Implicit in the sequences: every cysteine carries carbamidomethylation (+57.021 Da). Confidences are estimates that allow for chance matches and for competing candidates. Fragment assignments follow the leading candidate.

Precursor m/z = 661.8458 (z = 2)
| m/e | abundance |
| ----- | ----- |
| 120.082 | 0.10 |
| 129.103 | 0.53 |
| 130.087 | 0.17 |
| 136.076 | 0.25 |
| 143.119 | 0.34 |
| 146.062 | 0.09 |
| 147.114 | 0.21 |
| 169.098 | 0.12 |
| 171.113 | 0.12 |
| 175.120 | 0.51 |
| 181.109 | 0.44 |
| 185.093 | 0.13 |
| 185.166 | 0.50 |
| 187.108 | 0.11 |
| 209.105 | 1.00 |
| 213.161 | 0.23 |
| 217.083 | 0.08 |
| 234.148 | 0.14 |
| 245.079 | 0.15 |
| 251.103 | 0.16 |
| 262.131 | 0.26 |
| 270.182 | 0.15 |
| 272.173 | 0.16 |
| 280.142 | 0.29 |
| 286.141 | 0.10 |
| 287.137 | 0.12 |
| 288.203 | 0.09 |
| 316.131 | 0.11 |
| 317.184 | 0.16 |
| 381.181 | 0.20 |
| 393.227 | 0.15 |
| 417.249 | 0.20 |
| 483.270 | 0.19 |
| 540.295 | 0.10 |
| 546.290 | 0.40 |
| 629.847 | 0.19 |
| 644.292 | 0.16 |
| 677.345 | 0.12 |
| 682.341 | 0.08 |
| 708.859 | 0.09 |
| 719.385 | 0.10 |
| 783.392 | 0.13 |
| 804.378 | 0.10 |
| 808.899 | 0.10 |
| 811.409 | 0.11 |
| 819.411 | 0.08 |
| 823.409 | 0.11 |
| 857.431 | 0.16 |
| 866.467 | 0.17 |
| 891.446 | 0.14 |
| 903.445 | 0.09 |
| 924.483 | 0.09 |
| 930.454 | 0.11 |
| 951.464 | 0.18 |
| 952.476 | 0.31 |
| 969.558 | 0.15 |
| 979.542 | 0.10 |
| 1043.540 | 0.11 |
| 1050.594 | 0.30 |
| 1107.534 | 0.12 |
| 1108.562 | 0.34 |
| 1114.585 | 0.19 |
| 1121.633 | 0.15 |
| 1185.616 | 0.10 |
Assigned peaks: 120.082 imm F, 129.103 y1-18, 130.087 y1-17, 147.114 y1, 181.109 a2, 209.105 b2, 234.148 y2, 262.131 b3-18, 280.142 b3, 317.184 y3-64, 381.181 y3, 393.227 b4, 540.295 b5, 629.847 prec-64^2, 682.341 y6, 783.392 y7, 811.409 b8-18, 866.467 y8-64, 924.483 b9-18, 930.454 y8, 1043.540 y9, 1114.585 y10, 1185.616 y11
Call: HAALFTSTIM[Oxidation]SK (99%)
PTMs: oxidation on M10
Chemical formula: C58H95N15O18S
Calculated monoisotopic mass: 1321.6700 Da
Precursor mass error: +5.3 ppm
Matched intensity: 41%
Cleavages seen: 9 of 11
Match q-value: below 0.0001

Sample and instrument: Species sampled: Arabidopsis thaliana. Experimental condition: strain: Col-0; genotype: wild type; material: seedlings (cotyledons); treatment: lincomycin; time: 6 days after sowing; extract: soluble protein fraction. Proteolysis: trypsin. Run on Q Exactive.